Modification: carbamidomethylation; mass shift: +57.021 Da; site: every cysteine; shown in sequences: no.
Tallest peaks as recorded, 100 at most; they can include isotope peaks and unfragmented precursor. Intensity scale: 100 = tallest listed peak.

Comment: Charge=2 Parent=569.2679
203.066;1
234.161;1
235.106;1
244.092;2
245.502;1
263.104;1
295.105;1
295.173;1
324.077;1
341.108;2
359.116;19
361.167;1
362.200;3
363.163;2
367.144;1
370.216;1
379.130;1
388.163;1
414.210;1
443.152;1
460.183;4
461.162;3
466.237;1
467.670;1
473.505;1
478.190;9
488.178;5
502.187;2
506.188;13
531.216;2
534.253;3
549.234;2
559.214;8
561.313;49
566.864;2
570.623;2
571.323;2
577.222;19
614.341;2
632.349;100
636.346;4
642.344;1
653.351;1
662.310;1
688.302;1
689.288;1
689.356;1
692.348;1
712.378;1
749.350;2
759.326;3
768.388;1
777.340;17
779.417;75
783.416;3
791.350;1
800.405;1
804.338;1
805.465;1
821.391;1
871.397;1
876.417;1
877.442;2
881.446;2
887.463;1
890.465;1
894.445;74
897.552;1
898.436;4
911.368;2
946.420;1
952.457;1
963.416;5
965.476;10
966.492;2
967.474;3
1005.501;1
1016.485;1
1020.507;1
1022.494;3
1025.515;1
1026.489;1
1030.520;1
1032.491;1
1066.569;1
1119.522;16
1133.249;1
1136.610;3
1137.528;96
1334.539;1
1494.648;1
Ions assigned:
mz,ion
632.349,y4
1137.528,precursor
779.417,y5
894.445,y6
561.313,y3
577.222,b6
359.116,b4
777.340,b7
506.188,b5
965.476,y7
478.190,a5
559.214,b6-18
963.416,b8
488.178,b5-18
1022.494,y8
534.253,int(DFAK(+72.02))
759.326,b7-18
244.092,b3
341.108,b4-18
614.341,y4-18
235.106,int(DF-28)
263.104,int(DF)
First choice: DGADFAK(+72.02)WR (confidence 0.90)
Elemental formula: C51H72N14O16
Monoisotopic mass: 1136.5251 Da
Error: -3.4 ppm
Matched intensity: 83%
Bonds covered: 8 of 8
Measured neutral mass: 1136.521 Da

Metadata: Organism of origin: Mus musculus. Conditions of this sample: material: kidney. Cleavage enzyme: trypsin. The spectra were recorded on timsTOF Pro. Fragment m/z values are singly charged equivalents where a charge could be assigned, and as recorded otherwise.